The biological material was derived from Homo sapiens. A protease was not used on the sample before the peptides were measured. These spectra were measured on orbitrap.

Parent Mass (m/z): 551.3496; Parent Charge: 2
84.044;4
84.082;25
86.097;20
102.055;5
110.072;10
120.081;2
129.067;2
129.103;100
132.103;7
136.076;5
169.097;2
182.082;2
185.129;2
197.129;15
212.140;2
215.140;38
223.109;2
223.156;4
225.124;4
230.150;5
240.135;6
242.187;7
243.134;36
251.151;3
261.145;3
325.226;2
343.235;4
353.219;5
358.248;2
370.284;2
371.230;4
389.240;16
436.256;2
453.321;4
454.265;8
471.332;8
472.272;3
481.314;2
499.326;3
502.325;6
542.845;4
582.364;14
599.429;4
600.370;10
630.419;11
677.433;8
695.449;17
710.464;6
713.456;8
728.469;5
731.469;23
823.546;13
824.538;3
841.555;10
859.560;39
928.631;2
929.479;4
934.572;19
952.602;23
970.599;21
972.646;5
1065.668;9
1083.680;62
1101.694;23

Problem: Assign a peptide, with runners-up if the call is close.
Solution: EIKTKIKEL (confidence 0.99)

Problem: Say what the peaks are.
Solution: y7 (859.560), a2 (215.140), b2 (243.134), immonium K-NH3 (84.082), y6 (731.469), precursor (1101.694), b8 (970.599), immonium L/I (86.097), b6-H2O (695.449), y3 (389.240), b5-H2O (582.364), b7-H2O (823.546), y5 (630.419), b5 (600.370), b7 (841.555), b4-H2O (454.265), b6 (713.456), internal IKTK (471.332), internal IK (242.187), y1 (132.103), y4 (502.325), internal KT (230.150), y8 (972.646), b3-H2O (353.219), a1 (102.055), b3 (371.230), b2-H2O (225.124), immonium E-H2O (84.044), a3 (343.235), y2 (261.145), internal KIKE (499.326), b4 (472.272), internal KTK (358.248), internal KT-H2O (212.140), internal KIK (370.284)

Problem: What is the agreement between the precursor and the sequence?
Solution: Against the calculated m/z of 551.3475, the error is +3.8 ppm.

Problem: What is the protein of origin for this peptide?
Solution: Heat shock protein 105 kDa (HSPH1, Q92598), residues 784 to 792.

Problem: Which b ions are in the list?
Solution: b2, b3, b4, b5, b6, b7 and b8.

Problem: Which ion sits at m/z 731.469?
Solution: The ion observed at m/z 731.469 is y6. It represents the last 6 residues (TKIKEL), charge 1+.